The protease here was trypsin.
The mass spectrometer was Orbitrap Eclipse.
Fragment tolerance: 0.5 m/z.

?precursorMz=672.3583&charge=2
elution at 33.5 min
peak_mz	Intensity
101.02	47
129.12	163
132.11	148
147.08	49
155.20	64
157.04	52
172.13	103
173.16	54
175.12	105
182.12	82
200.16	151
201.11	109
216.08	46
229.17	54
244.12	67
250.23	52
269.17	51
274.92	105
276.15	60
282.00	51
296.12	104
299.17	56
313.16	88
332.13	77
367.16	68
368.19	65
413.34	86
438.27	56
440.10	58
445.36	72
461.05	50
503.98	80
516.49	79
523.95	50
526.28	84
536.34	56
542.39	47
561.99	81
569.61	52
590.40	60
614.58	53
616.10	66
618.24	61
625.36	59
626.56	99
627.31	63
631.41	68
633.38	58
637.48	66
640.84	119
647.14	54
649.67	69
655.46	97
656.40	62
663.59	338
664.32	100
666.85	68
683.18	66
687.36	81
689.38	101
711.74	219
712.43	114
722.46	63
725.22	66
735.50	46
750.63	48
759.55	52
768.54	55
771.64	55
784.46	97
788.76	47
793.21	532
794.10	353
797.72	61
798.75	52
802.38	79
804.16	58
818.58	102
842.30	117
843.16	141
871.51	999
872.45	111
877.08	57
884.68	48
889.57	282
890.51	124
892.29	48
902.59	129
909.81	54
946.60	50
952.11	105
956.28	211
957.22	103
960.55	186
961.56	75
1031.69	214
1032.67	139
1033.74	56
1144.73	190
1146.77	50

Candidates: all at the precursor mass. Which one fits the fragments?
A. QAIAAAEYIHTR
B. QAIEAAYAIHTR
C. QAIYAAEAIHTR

Answer: A

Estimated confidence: 0.99
Fragment ions:
* 172.13 = a2+
* 175.12 = y1+
* 182.12 = b2-H2O+
* 200.16 = b2+
* 313.16 = b3+
* 413.34 = y3+
* 438.27 = b5-NH3+
* 445.36 = y7++
* 526.28 = b6+ or y4+
* 637.48 = b7-H2O+
* 655.46 = b7+
* 663.59 = p-H2O++
* 689.38 = y5+
* 818.58 = y6+
* 871.51 = y7-H2O+
* 872.45 = y7-H2O+ M+1
* 889.57 = y7+
* 890.51 = y7+ M+1
* 960.55 = y8+
* 961.56 = y8+ M+1
* 1031.69 = y9+
* 1032.67 = y9+ M+1
* 1144.73 = y10+